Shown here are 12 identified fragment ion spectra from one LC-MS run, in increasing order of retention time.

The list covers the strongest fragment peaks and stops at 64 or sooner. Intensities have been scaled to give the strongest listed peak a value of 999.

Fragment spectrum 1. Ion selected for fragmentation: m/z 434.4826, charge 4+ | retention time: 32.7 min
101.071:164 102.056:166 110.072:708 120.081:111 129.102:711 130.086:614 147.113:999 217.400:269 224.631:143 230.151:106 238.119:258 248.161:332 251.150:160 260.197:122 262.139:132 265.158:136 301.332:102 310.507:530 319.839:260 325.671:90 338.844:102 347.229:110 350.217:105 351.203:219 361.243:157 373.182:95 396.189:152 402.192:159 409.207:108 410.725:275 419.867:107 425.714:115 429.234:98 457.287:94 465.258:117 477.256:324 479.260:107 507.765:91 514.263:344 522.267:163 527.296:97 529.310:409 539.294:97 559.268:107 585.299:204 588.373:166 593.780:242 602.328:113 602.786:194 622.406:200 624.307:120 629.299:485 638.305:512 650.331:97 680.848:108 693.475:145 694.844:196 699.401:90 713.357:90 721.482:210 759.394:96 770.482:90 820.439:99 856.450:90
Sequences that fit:
1. HRVQELGHGCSALVTK: 0.99
Molecular formula: C73H123N25O22S | Intensity explained: 52% | Backbone bonds with an ion: 10 of 15 | Order taken from the database: H1-E5, L6-G7
Labelled peaks:
101.071: immonium Q
102.056: immonium E
110.072: immonium H
129.102: y1-H2O
130.086: y1-NH3
147.113: y1
230.151: y2-H2O
248.161: y2
319.839: b8+++
325.671: b5++
338.844: b9+++
347.229: y3
373.182: b10+++
402.192: b11+++
410.725: b7++
479.260: b8++
507.765: b9++
559.268: b10++
593.780: b11-H2O++
602.786: b11++
629.299: b12-H2O++
638.305: b12++
650.331: b5
694.844: b13++
820.439: b7
Another precursor seems to contribute: VREEAQNLTLK (3+), giving y2 260.197, y3 361.243, b4 514.263, b5 585.299, y5 588.373, b6 713.357

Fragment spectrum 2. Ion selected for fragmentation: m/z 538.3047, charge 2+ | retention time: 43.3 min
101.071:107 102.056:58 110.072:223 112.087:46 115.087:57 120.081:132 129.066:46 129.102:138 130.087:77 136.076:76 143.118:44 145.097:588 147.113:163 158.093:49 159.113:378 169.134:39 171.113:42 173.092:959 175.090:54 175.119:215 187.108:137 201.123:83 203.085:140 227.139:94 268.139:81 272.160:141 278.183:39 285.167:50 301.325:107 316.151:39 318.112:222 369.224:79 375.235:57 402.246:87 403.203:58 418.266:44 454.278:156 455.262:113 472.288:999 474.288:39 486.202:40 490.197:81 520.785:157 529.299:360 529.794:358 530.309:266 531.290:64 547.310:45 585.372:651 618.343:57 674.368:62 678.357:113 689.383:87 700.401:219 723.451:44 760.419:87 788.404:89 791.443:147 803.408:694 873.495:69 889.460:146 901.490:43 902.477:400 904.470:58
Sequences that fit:
1. QRLFENLR: 0.99
Molecular formula: C47H78N16O13 | Intensity explained: 20% | Backbone bonds with an ion: 6 of 7 | Order taken from the database: Q1-R2
Labelled peaks:
101.071: a1
102.056: immonium E
112.087: immonium R-NH3
120.081: immonium F
158.093: y1-NH3
175.119: y1
268.139: b2-NH3
285.167: b2
402.246: y3
529.299: p-H2O++
529.794: p-NH3++
531.290: y4
674.368: b5
678.357: y5
788.404: b6
791.443: y6
873.495: a7
901.490: b7

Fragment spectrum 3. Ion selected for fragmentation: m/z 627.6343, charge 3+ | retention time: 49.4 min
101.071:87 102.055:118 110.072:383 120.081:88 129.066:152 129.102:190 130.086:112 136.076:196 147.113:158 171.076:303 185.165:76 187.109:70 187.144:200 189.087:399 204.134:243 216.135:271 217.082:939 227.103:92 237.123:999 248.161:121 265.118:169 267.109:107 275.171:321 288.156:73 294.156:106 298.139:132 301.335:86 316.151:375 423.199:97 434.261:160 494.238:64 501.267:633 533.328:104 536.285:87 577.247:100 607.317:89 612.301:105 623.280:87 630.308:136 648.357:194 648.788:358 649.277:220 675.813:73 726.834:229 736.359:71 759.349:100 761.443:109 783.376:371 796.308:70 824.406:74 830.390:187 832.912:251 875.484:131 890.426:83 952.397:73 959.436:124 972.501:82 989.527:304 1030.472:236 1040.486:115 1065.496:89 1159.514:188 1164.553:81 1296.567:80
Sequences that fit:
1. TDVLGVHEAEAEEPEAGK: 0.99
Molecular formula: C79H125N21O32 | Intensity explained: 60% | Backbone bonds with an ion: 15 of 17 | Order taken from the database: G5-V6, P14-E15
Labelled peaks:
101.071: int(AG-CO)
102.055: immonium E
110.072: immonium H
129.066: int(AG)
129.102: y1-H2O
130.086: y1-NH3
147.113: y1
187.109: y2-NH3
189.087: a2
204.134: y2
217.082: b2
227.103: int(EP)
267.109: int(HE)
275.171: y3
288.156: a3
294.156: int(GVH)
298.139: b3-H2O
316.151: b3
423.199: int(GVHE)
501.267: y5
612.301: y6-H2O
630.308: y6
648.788: y12++
726.834: y14++
759.349: y7
783.376: y15++
830.390: y8
832.912: y16++
890.426: y17++
959.436: y9
1030.472: y10
1159.514: y11
1296.567: y12

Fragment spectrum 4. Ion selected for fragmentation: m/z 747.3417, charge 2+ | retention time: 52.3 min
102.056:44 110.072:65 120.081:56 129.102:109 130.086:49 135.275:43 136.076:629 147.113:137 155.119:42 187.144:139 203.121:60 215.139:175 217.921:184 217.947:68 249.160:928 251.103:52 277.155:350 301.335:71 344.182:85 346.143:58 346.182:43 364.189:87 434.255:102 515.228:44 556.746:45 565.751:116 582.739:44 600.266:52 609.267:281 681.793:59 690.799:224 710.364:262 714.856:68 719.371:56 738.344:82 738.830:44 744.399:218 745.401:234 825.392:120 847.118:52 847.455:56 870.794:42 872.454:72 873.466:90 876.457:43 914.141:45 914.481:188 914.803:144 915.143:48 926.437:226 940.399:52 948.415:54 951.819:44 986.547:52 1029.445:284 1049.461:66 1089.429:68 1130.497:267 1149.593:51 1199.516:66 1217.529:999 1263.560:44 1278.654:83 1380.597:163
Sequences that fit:
1. IYSTCTDFERMK: 0.99
Molecular formula: C64H100N16O21S2 | Intensity explained: 64% | Backbone bonds with an ion: 9 of 11 | Order taken from the database: F8-E9, R10-M11
Labelled peaks:
102.056: immonium E
120.081: immonium F
129.102: y1-H2O
130.086: y1-NH3
136.076: immonium Y
147.113: y1
249.160: a2
251.103: int(YS)
277.155: b2
364.189: b3
434.255: y3
515.228: y8++
556.746: y9-H2O++
565.751: y9++
609.267: y10++
681.793: y11-H2O++
690.799: y11++
710.364: y5
738.830: p-NH3++
825.392: y6
926.437: y7
1029.445: y8
1130.497: y9
1217.529: y10
1380.597: y11
Another precursor seems to contribute: VMDVTGDEEEEIK (2+), giving b3 346.143, y8 948.415, y9 1049.461, y11 1263.560

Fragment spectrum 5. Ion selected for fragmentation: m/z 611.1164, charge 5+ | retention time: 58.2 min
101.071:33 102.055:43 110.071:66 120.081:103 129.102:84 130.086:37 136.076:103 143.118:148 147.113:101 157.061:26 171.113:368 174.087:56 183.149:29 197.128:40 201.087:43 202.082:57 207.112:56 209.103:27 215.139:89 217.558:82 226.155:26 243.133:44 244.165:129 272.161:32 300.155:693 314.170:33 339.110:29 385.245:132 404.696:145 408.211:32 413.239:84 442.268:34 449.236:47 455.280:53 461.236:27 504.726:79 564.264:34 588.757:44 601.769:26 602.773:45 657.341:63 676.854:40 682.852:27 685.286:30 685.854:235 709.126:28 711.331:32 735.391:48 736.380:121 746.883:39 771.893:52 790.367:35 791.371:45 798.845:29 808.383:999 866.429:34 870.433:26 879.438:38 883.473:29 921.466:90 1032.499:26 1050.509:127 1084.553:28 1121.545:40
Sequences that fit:
1. NSFSEIRIHPLSQATGGSSNIRQEPTPK: 0.90
Molecular formula: C130H211N41O44 | Intensity explained: 26% | Backbone bonds with an ion: 11 of 27 | Order taken from the database: N1-S2, F3-H9, P10-L11, G17-E24, P25-T26
Labelled peaks:
101.071: immonium Q
102.055: immonium E
110.071: immonium H
120.081: immonium F
129.102: y1-H2O
130.086: y1-NH3
147.113: y1
174.087: a2
202.082: b2
226.155: y2-H2O
244.165: y2
442.268: y4
461.236: b12+++
657.341: y12++
676.854: y13-H2O++
682.852: b12-NH3++
685.854: y13++
736.380: y14++
746.883: b13-NH3++
771.893: y15++
870.433: y17-H2O++
879.438: y17++
1084.553: b9

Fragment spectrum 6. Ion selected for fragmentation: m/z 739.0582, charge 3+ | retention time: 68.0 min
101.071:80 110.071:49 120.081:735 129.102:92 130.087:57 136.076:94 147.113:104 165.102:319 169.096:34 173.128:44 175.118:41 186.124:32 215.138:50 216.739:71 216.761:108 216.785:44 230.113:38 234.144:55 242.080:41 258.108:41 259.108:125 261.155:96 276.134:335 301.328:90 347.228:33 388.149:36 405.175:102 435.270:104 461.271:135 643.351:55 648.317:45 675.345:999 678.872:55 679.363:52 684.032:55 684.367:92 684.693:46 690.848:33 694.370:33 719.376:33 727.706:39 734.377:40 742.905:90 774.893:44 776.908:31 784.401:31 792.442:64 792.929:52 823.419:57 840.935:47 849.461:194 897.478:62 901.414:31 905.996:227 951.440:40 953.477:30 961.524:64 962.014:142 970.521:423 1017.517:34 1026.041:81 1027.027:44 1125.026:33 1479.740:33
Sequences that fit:
1. FQELNVQAPRSFTHVSINK: 0.99
Molecular formula: C99H155N29O29 | Intensity explained: 53% | Backbone bonds with an ion: 10 of 18 | Order taken from the database: F1-Q2, P9-V15, S16-I17
Labelled peaks:
101.071: immonium Q
110.071: immonium H
120.081: immonium F
129.102: y1-H2O
130.087: y1-NH3
147.113: y1
169.096: int(AP)
230.113: int(QE-CO)
258.108: int(QE)
259.108: b2-NH3
261.155: y2
276.134: b2
388.149: b3-NH3
405.175: b3
461.271: y4
643.351: y11++
678.872: y12++
734.377: y13-NH3++
742.905: y13++
792.442: y14++
840.935: y15-NH3++
849.461: y15++
897.478: y16-NH3++
905.996: y16++
961.524: y17-H2O++
962.014: y17-NH3++
970.521: y17++

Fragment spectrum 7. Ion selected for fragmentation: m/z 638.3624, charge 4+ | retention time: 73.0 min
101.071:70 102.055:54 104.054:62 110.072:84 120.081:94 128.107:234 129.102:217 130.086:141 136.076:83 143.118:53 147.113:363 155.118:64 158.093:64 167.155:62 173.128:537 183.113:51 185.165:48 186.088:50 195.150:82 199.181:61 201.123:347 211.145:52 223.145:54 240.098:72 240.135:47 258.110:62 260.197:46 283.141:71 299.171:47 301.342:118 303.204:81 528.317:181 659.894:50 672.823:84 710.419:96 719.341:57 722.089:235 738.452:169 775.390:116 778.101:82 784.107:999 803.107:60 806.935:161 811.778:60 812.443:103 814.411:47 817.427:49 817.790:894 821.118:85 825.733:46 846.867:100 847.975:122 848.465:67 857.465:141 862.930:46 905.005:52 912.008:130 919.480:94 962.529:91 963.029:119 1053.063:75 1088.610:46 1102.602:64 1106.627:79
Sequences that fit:
1. VTGETRVLSSTTVLPRDPLPQGVK: 0.90
Molecular formula: C111H192N32O36 | Intensity explained: 61% | Backbone bonds with an ion: 11 of 23 | Order taken from the database: G3-E4, T5-L8, S9-T11, V13-L14, P15-D17, P18-L19, P20-Q21, G22-V23
Labelled peaks:
101.071: immonium Q
102.055: immonium E
129.102: y1-H2O
130.086: y1-NH3
147.113: y1
158.093: int(QG-CO)
173.128: a2
183.113: b2-H2O
186.088: int(QG)
201.123: b2
211.145: int(LP)
240.135: b3-H2O
283.141: int(PQG)
303.204: y3
528.317: y5
659.894: y12++
710.419: y13++
722.089: y20+++
738.452: y7
784.107: y22+++
817.790: y23+++
847.975: y16++
1088.610: y10-H2O
1106.627: y10

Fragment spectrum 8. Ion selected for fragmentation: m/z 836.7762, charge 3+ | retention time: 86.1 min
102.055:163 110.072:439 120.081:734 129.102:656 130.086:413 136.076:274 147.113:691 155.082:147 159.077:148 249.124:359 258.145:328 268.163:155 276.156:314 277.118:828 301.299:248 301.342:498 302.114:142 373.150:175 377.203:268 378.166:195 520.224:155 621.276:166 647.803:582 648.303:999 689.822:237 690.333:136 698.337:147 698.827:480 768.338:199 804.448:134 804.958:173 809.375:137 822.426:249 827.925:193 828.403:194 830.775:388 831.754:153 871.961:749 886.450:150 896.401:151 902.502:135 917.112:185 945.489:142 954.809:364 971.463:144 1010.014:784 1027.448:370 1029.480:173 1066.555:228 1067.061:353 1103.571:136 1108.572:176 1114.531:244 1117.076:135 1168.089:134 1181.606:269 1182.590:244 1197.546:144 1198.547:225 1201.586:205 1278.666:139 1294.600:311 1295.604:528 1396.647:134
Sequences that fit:
1. SVTPSRIRENIQVFDFELTEK: 0.90
Molecular formula: C111H178N30O36 | Intensity explained: 36% | Backbone bonds with an ion: 6 of 20 | Order taken from the database: S1-D15
Labelled peaks:
102.055: immonium E
120.081: immonium F
129.102: y1-H2O
130.086: y1-NH3
147.113: y1
258.145: y2-H2O
276.156: y2
377.203: y3
830.775: p-H2O+++
871.961: b15++
945.489: b16++
1010.014: b17++
1066.555: b18++
1067.061: b18++ isotope
1108.572: b19-NH3++
1117.076: b19++
1181.606: b20++

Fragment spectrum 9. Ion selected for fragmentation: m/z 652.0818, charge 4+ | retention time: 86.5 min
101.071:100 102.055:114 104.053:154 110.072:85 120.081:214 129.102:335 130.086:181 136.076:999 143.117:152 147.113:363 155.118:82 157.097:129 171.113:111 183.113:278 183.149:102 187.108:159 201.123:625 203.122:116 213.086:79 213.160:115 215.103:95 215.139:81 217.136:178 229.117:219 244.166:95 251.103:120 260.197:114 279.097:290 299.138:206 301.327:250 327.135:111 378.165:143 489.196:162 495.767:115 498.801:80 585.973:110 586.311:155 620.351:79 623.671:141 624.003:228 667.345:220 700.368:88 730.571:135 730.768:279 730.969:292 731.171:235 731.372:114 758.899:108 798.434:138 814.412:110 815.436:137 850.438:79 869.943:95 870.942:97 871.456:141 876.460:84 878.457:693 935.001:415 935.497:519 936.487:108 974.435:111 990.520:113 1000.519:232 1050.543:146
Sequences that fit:
1. EVYDVMLGCWQREPQQRLNIK: 0.99
Molecular formula: C114H181N33O33S2 | Intensity explained: 63% | Backbone bonds with an ion: 10 of 20 | Order taken from the database: E1-V2, Y3-D4, G8-C9, W10-E13, P14-R17, L18-N19
Labelled peaks:
101.071: immonium Q
102.055: a1
104.053: immonium M
129.102: y1-H2O
130.086: y1-NH3
136.076: immonium Y
143.117: int(LG-CO)
147.113: y1
171.113: int(LG)
187.108: int(DV-CO)
201.123: a2
215.103: int(DV)
229.117: b2
244.166: y4++
251.103: int(YD-CO)
260.197: y2
279.097: int(YD)
378.165: int(VYD)
489.196: b4-H2O
498.801: y8++
585.973: y14+++
586.311: y14+++ isotope
623.671: y15+++
624.003: y15+++ isotope
667.345: y16+++
700.368: y17+++
798.434: y12++
869.943: y14-NH3++
878.457: y14++
935.001: y15++
935.497: y15++ isotope
1000.519: y16++

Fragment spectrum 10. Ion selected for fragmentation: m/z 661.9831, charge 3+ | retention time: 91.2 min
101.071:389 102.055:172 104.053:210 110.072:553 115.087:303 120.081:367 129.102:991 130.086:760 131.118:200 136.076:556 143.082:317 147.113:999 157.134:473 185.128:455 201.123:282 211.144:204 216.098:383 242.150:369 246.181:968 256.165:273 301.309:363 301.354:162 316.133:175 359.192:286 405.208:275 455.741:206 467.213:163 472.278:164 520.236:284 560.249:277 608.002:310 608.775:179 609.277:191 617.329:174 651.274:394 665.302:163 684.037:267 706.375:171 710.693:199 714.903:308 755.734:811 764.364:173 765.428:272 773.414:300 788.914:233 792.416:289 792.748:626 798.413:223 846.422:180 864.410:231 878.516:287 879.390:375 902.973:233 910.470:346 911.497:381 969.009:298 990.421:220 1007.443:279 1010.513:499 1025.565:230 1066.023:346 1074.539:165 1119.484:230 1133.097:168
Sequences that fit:
1. LAVTSYNDIQDLMDSGNK: 0.99
Molecular formula: C83H134N22O32S | Intensity explained: 37% | Backbone bonds with an ion: 10 of 17 | Order taken from the database: L1-A2, V3-S5, Y6-D8, S15-N17
Labelled peaks:
101.071: immonium Q
104.053: immonium M
129.102: y1-H2O
130.086: y1-NH3
136.076: immonium Y
147.113: y1
157.134: a2
185.128: b2
359.192: int(AVTS)
405.208: y4
472.278: b5
520.236: y5
609.277: y11-H2O++
617.329: b6-H2O
651.274: y6
764.364: y7
864.410: b8
879.390: y8
990.421: y9-NH3
1007.443: y9

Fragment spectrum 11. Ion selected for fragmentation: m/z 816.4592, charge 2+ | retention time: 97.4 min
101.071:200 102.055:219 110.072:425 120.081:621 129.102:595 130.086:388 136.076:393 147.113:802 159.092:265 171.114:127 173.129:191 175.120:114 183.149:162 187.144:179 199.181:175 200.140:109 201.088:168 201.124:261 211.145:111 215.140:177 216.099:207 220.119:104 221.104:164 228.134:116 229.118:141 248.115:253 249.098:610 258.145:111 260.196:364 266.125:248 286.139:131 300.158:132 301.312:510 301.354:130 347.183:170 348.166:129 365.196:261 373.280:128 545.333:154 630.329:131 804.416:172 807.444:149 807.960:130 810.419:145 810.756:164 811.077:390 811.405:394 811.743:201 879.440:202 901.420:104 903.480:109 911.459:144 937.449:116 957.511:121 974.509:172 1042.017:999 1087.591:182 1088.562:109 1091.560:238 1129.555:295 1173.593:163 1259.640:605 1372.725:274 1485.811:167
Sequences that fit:
1. EVNRLSFQLGDLLK: 0.90
Molecular formula: C73H122N20O22 | Intensity explained: 35% | Backbone bonds with an ion: 6 of 13 | Order taken from the database: E1-V2, N3-Q8, G10-D11
Labelled peaks:
101.071: immonium Q
102.055: a1
120.081: immonium F
129.102: y1-H2O
130.086: y1-NH3
147.113: y1
201.124: a2
229.118: b2
260.196: y2
286.139: int(LGD)
373.280: y3
545.333: y5
630.329: b11++
974.509: b8
1087.591: b9
1259.640: b11
1372.725: b12
1485.811: b13

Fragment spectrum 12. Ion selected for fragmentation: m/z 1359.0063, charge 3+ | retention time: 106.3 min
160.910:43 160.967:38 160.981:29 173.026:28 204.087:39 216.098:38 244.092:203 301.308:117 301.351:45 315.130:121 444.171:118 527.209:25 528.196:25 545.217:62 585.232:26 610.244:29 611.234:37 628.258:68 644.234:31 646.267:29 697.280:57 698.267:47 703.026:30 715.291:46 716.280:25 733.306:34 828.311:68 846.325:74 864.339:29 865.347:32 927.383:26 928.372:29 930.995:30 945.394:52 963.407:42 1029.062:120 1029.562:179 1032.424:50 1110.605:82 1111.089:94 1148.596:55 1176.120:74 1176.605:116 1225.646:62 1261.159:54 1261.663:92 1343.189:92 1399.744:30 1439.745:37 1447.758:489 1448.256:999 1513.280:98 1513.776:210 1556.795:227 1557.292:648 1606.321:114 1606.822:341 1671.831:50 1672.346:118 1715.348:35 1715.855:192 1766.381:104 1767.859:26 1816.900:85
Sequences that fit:
1. NEAETTSMVSMPLYAVMYPVFNELERVNLSAAQTLR: 0.90
Molecular formula: C178H284N46O57S3 | Intensity explained: 77% | Backbone bonds with an ion: 16 of 35 | Order taken from the database: N1-E2, P12-Y14, P19-V20, F21-R36
Labelled peaks:
216.098: a2
244.092: b2
315.130: b3
444.171: b4
527.209: b5-H2O
528.196: b5-NH3
545.217: b5
628.258: b6-H2O
646.267: b6
715.291: b7-H2O
716.280: b7-NH3
733.306: b7
846.325: b8-H2O
864.339: b8
865.347: b8 isotope
930.995: y16++
945.394: b9-H2O
963.407: b9
1029.062: y18++
1029.562: y18++ isotope
1032.424: b10-H2O
1110.605: y19++
1176.120: y20++
1225.646: y21++
1261.159: y22++
1261.663: y22++ isotope
1447.758: y25++
1448.256: y25++ isotope
1513.280: y26++
1513.776: y26++ isotope
1556.795: y27++
1557.292: y27++ isotope
1606.321: y28++
1606.822: y28++ isotope
1671.831: y29++
1672.346: y29++ isotope
1715.348: y30++

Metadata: The sample was prepared from Mus musculus. Sample conditions: strain: C57BL/10J; extract: SDS lysate, MED FASP LysC and trypsin digest. Proteins were cut into peptides with trypsin. Fragmentation was carried out by HCD, with Q Exactive HF as the instrument.